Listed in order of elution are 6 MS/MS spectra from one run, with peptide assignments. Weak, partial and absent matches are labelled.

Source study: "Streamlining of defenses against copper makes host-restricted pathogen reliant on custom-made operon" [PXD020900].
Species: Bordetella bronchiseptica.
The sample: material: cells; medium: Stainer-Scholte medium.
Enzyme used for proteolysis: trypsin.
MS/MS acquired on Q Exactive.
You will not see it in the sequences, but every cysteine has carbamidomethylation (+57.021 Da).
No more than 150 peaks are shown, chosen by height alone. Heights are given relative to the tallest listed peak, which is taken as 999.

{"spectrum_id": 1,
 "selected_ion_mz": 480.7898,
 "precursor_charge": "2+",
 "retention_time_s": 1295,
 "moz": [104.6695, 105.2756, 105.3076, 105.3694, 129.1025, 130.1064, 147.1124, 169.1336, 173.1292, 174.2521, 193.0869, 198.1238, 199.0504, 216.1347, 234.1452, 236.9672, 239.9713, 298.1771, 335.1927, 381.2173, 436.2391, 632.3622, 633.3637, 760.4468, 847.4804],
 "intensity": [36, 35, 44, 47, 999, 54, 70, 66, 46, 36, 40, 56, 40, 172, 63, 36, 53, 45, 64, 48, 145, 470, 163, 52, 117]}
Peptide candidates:
  LSKPVTTSK (secure, 99%)
Identified fragments:
y1-H2O	129.1025
y1-H2O M+1	130.1064
y1	147.1124
a2	173.1292
y2-H2O	216.1347
y2	234.1452
internal PVT	298.1771
y3	335.1927
y4	436.2391
y6	632.3622
y6 M+1	633.3637
y7	760.4468
y8	847.4804

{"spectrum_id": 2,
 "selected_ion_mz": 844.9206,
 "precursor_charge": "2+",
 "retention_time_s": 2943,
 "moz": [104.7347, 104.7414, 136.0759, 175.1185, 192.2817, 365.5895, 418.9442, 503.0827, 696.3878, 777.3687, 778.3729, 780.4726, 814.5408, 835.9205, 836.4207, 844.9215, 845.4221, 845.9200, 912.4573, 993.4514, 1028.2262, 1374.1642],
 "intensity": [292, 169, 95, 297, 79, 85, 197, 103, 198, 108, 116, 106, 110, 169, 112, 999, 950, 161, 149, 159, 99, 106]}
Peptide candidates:
  KGETVFDTDEHVRR (uncertain, 60%)
Identified fragments:
y1	175.1185
y5	696.3878
b7	777.3687
p-H2O++	835.9205
p-H2O++ M+1	836.4207
p++	844.9215
p++ M+1	845.4221
p++ M+2	845.9200
y7	912.4573
b9	993.4514

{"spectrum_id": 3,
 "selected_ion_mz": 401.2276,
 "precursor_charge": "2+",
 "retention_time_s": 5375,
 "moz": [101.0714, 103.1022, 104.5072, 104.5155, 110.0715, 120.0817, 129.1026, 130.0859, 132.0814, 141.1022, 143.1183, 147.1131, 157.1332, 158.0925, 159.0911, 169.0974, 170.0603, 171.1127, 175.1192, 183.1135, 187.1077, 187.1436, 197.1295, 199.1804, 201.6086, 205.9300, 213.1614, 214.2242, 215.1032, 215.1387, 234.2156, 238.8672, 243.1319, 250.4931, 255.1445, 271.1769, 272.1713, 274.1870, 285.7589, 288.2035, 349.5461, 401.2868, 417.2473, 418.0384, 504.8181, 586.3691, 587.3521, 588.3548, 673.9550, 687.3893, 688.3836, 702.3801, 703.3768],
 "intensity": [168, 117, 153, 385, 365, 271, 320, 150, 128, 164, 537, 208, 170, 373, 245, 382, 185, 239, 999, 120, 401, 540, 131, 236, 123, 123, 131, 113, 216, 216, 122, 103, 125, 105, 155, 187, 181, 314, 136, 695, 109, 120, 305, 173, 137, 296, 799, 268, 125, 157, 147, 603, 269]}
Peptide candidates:
  VDGIELR (secure, 98%)
Identified fragments:
y1-NH3	158.0925
y1	175.1192
a2	187.1077
b2	215.1032
y2-NH3	271.1769
y2	288.2035
y3	417.2473
y5	587.3521
y5 M+1	588.3548
y6	702.3801

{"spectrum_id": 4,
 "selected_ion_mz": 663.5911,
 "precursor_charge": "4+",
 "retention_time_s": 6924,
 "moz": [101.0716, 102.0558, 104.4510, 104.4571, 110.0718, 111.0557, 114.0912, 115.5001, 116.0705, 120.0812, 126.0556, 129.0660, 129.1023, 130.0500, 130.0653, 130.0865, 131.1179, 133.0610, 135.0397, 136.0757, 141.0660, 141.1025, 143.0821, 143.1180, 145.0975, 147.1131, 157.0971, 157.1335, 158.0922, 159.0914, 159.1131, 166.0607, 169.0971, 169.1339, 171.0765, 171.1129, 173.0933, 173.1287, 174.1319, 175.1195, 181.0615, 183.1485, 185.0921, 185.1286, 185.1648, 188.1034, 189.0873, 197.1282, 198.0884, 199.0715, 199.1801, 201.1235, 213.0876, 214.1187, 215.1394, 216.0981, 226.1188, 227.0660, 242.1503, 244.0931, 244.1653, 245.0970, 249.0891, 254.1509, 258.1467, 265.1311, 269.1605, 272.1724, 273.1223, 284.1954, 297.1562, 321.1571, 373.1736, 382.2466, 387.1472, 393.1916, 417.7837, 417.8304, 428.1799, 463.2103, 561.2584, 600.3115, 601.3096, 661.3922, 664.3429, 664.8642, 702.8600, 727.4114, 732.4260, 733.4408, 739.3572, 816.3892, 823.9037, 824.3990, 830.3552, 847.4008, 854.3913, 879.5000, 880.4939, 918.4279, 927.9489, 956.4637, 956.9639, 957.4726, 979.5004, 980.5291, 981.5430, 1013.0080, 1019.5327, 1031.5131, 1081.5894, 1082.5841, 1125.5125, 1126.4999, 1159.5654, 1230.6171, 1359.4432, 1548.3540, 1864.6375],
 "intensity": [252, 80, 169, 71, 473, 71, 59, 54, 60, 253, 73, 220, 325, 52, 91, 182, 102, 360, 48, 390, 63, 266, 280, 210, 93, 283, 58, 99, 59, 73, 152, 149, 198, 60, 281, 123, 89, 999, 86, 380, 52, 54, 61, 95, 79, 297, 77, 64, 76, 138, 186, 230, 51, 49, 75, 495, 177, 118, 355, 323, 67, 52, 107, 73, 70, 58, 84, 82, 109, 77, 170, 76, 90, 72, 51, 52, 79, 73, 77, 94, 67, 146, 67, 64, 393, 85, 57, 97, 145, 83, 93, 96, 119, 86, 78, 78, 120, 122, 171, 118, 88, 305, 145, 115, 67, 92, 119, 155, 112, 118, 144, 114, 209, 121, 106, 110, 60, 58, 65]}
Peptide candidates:
  NTGLLQLGAHNQNDRPTANAGAVYR (probable, 90%)
Identified fragments:
immonium Q	101.0716
immonium H	110.0718
immonium Y	136.0757
y1-NH3	158.0922
y1	175.1195
a2	188.1034
b2-H2O	198.0884
b2-NH3	199.0715
b2	216.0981
internal LGA	242.1503
b3	273.1223
internal GLL	284.1954
y2-NH3	321.1571
y13++	702.8600
y15++	823.9037
y15++ M+1	824.3990
y17++	927.9489
y18++	956.4637
y18++ M+1	956.9639
y18++ M+2	957.4726
y19++	1013.0080
y10	1019.5327
b12-NH3	1230.6171
Probable co-eluting peptide: SIGDVDYINDSK, 2+, precursor 663.32. Ions: y1 147.1131, b2 201.1235, b3 258.1467, b4 373.1736, y7 854.3913, y10 1125.5125

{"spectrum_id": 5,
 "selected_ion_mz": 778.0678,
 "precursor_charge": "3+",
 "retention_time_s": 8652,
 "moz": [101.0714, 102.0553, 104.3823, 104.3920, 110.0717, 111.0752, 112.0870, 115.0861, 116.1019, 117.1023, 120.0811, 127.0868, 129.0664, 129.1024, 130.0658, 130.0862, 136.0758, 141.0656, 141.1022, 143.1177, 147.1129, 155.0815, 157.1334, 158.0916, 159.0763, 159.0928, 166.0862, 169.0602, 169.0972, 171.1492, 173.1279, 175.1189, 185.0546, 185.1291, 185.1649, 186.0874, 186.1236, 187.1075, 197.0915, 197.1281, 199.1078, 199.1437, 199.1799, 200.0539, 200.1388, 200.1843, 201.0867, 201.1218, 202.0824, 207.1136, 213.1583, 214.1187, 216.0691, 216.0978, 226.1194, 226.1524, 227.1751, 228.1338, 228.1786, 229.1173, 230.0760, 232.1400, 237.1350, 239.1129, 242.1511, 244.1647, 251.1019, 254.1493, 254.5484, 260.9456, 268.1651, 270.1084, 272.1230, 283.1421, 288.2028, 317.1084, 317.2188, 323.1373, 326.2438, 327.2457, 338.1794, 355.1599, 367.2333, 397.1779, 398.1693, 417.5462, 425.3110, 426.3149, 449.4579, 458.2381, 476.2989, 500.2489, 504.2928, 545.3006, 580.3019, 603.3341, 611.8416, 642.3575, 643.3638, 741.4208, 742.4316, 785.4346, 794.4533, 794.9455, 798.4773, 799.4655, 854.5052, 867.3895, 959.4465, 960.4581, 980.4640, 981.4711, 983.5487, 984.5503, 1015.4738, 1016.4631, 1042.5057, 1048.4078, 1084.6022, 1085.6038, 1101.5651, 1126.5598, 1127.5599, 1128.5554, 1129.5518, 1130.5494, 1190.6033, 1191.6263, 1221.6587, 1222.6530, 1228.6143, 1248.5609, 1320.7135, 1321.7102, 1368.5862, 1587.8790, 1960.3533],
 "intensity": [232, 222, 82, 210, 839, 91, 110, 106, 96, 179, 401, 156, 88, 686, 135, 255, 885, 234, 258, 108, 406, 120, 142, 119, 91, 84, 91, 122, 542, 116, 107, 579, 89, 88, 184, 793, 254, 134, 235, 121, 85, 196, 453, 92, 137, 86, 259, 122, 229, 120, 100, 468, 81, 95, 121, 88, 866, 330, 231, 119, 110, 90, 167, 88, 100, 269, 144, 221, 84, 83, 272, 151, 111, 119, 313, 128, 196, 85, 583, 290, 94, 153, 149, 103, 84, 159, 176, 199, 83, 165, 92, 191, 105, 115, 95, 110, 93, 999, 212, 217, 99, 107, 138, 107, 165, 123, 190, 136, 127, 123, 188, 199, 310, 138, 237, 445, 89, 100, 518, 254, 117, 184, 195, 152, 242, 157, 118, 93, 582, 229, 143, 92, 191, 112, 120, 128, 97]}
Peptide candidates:
  VNSNDNTPAVVHTEIVPGAEIR (secure, 99%)
Identified fragments:
immonium E	102.0553
immonium H	110.0717
immonium H M+1	111.0752
immonium R-NH3	112.0870
y1-NH3	158.0916
y1	175.1189
a2	186.1236
b2-NH3	197.0915
b2	214.1187
internal PGA	226.1194
internal VPG	254.1493
internal PAV	268.1651
b3-H2O	283.1421
y2	288.2028
internal SND	317.1084
internal VHT	338.1794
internal PGAE	355.1599
internal PAVV	367.2333
b4-H2O	397.1779
b4-NH3	398.1693
internal PAVVH	504.2928
y5	545.3006
y6	642.3575
y6 M+1	643.3638
y7	741.4208
y15-H2O++	785.4346
y15++	794.4533
y8	854.5052
y9	983.5487
y9 M+1	984.5503
y10	1084.6022
y10 M+1	1085.6038
y11	1221.6587
y11 M+1	1222.6530
y12	1320.7135
y12 M+1	1321.7102
y15	1587.8790

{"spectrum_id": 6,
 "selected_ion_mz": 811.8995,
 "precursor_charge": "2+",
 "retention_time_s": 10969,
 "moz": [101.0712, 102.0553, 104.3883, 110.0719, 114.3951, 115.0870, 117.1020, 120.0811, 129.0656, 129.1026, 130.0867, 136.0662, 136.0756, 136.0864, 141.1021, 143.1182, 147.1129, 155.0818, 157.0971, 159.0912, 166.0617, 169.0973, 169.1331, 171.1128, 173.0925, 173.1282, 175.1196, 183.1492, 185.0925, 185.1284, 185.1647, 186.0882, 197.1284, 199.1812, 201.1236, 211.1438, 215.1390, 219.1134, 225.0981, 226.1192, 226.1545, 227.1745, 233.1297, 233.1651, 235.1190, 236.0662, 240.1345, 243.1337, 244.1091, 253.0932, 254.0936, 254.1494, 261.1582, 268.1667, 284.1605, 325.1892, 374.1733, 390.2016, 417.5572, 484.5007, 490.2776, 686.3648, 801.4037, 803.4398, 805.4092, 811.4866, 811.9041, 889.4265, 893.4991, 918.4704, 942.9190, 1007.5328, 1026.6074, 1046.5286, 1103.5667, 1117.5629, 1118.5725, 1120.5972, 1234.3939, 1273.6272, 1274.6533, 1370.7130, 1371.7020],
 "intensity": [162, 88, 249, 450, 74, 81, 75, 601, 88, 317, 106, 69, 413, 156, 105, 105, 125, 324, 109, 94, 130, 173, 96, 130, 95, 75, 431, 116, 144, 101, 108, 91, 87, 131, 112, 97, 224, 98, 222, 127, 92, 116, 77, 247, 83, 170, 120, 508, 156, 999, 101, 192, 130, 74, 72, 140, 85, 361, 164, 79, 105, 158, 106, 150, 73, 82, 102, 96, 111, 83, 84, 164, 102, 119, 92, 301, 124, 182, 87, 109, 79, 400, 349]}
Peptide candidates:
  DHPGVAQDALEAMLR (secure, 99%)
Identified fragments:
immonium Q	101.0712
immonium E	102.0553
immonium H	110.0719
y1	175.1196
a2	225.0981
b2	253.0932
b2 M+1	254.0936
internal PGV	254.1494
internal PGVA	325.1892
y4	490.2776
y7	803.4398
p++	811.9041
y8	918.4704
y9	1046.5286
y10	1117.5629
y10 M+1	1118.5725
y13	1370.7130